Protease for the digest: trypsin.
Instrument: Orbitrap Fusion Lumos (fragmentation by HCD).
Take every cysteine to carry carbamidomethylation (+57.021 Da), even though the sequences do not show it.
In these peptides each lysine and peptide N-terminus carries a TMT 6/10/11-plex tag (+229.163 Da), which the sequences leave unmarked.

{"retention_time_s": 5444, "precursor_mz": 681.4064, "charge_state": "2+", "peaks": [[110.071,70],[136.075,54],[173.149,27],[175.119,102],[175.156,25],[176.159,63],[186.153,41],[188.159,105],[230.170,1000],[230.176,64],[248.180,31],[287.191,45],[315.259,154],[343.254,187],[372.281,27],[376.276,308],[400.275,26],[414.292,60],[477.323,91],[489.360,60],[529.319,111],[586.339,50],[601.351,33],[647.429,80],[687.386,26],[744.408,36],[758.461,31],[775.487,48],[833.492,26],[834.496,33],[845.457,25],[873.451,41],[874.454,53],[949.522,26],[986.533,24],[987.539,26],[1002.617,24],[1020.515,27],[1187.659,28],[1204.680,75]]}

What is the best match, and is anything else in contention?
- LADTNELK - 99%

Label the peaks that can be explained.
376.276	y1 +K
489.360	y2 +L
833.492	y5 +TNE
343.254	b1 +L
414.292	b2 +A
529.319	b3 +D
744.408	b5 +TN
873.451	b6 +E
986.533	b7 +L
315.259	a1
845.457	a6
230.170	whole tag
987.539	b7 isotope

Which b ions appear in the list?
b1, b2, b3, b5, b6 and b7.

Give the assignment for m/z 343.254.
At m/z 343.254 the ion is b1, which denotes the first residue (L), charge 1+.